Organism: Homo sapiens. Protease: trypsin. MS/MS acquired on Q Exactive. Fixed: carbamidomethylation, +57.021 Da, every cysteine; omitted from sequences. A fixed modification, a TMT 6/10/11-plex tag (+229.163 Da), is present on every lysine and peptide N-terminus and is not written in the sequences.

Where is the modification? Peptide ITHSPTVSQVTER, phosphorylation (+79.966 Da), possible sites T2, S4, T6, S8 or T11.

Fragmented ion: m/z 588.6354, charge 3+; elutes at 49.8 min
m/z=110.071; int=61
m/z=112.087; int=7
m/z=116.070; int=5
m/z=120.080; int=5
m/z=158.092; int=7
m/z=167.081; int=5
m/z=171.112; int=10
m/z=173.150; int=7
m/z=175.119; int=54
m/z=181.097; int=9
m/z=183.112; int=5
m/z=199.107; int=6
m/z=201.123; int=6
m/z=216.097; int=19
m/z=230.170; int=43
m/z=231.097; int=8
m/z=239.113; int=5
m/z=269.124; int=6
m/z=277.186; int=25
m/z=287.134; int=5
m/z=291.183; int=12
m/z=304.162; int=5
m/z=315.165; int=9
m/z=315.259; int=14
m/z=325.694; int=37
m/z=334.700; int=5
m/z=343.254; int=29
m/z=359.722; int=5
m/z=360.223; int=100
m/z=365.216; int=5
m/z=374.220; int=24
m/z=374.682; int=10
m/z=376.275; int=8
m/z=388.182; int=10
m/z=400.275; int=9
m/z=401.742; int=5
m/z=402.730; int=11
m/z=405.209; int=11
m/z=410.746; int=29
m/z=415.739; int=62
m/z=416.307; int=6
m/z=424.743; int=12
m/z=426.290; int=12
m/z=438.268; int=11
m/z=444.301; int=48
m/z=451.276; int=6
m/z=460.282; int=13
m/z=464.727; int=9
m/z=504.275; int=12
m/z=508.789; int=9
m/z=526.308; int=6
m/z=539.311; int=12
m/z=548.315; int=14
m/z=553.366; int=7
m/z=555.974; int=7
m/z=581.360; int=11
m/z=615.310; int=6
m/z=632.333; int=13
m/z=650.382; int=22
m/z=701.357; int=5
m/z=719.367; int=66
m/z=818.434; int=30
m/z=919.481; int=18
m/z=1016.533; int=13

The site is S4, that is, ITHS(ph)PTVSQVTER. b3(2+) at 291.183, b2 at 444.301 and b3 at 581.360: consistent with S4, not with T2. Localization to S4 is in line with b4(2+) at 374.682, y8 at 919.481 and y9 at 1016.533; localization to T6 is not. The evidence from y6 at 719.367, y7 at 818.434 and y8 at 919.481 fits S4 and not S8.

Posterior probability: 0.99
Matched peaks:
mz,ion
110.071,H immonium
112.087,R-17 immonium
158.092,y1-17
171.112,internal PT-28
175.119,y1
181.097,internal PT-18
183.112,internal TV-18
199.107,internal PT
201.123,internal TV
216.097,internal SQ
230.170,cleaved tag
231.097,internal TE
239.113,internal TH
287.134,y2-17
291.183,b3(2+)
304.162,y2
315.165,internal VSQ
315.259,a1
325.694,b4-98(2+)
343.254,b1
374.220,b5-98(2+)
374.682,b4(2+)
388.182,y3-17
405.209,y3
416.307,a2
424.743,b6-98(2+)
426.290,b2-18
444.301,b2
464.727,b6-18(2+)
504.275,y4
553.366,a3
555.974,parent-98(3+)
581.360,b3
615.310,y5-17
632.333,y5
650.382,b4-98
701.357,y6-18
719.367,y6
818.434,y7
919.481,y8
1016.533,y9